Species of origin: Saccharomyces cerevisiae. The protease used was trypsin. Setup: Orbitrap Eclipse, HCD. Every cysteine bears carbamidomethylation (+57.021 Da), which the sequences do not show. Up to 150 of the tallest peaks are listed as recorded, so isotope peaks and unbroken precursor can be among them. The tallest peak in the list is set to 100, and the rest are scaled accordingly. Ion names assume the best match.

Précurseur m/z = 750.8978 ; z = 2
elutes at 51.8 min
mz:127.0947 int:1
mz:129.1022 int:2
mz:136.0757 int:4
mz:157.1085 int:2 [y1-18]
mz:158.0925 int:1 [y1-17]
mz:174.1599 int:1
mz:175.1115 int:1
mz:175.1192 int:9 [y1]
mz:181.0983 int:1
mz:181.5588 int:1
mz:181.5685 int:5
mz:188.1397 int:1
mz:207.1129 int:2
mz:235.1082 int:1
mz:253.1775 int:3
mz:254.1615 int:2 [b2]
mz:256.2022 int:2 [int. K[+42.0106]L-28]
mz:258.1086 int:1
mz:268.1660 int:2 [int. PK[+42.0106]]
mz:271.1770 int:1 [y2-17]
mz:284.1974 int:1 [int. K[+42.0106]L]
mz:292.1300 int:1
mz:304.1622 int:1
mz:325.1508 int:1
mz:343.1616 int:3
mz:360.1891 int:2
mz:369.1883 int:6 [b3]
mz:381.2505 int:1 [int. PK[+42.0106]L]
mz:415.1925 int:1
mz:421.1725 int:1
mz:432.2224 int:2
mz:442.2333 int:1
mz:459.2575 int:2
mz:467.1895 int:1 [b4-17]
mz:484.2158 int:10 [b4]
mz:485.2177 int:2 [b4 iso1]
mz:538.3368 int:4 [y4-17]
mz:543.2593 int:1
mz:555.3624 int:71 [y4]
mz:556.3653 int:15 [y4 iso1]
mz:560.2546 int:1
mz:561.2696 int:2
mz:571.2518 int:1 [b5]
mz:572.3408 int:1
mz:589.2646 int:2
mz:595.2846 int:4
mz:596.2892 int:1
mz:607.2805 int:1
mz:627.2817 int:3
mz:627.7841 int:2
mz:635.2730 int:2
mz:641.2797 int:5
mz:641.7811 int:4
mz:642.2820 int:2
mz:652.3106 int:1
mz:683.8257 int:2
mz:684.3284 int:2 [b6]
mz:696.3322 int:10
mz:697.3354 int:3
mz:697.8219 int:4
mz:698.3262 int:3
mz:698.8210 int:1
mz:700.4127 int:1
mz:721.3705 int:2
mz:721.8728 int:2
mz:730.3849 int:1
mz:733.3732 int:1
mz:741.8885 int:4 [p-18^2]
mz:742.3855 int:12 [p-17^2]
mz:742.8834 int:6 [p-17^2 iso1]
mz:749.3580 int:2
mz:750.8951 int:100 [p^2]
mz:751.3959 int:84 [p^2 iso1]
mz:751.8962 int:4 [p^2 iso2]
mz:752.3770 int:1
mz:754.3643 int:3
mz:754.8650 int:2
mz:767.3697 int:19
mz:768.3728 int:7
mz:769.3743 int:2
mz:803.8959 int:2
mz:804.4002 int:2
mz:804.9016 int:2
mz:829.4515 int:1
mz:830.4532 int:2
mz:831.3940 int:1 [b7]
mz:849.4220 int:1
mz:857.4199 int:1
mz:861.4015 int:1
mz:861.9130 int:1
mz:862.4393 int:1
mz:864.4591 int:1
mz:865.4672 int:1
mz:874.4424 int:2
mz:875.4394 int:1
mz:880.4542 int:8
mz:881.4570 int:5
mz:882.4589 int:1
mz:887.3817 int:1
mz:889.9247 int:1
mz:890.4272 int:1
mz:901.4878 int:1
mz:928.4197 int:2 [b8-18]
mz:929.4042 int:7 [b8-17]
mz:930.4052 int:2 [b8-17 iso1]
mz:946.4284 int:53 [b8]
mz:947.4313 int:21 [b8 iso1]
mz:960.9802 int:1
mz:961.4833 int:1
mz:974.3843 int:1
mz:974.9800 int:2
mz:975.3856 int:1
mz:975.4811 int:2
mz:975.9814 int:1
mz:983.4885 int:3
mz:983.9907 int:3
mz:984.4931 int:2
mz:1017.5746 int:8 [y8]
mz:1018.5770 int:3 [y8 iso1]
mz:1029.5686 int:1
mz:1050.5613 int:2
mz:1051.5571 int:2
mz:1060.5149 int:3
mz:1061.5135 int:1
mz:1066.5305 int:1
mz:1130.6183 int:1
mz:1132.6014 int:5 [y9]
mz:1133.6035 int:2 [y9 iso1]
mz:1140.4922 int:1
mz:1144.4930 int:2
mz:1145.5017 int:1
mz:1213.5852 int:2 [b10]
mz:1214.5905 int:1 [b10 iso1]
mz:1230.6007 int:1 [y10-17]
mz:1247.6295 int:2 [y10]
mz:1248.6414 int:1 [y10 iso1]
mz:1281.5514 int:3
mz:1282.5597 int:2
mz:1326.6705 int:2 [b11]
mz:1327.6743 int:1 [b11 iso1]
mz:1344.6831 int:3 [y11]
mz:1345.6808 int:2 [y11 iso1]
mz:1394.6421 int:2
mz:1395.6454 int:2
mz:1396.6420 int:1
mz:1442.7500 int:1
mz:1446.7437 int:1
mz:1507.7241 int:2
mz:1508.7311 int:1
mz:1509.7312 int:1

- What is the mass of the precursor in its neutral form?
  1499.781 Da, obtained as 2 × (m/z − 1.00728).

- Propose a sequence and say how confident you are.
  RPDDSLFDPK[+42.0106]LR - 99%